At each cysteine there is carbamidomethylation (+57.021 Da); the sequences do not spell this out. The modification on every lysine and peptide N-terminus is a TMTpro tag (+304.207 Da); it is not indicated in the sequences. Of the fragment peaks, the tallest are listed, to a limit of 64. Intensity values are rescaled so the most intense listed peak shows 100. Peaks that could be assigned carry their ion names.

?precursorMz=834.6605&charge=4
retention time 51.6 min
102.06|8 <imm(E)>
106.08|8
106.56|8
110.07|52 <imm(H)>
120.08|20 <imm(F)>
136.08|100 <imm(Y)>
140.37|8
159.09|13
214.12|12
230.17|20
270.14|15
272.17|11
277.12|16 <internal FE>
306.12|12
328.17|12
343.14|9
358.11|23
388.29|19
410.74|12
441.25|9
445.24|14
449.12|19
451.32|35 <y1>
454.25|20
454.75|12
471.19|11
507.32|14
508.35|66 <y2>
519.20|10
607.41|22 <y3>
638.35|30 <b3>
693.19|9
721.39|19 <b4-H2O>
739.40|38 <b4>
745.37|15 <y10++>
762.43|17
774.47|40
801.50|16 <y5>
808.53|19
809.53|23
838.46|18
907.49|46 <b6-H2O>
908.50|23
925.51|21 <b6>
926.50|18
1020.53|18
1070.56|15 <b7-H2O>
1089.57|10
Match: GFETVSYLLEGGSMAHEDFCGHVGK
Reliability: 90%
Modifications: only the fixed ones; Mass error: -3.6 ppm; Share of listed intensity explained: 52%; Neutral mass: 3334.613 Da

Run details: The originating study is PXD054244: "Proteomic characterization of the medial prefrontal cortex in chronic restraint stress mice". Sampled organism(s): Mus musculus. The sample: material: medial prefrontal cortex. The proteins had been digested by trypsin. The instrument was Orbitrap Fusion Lumos.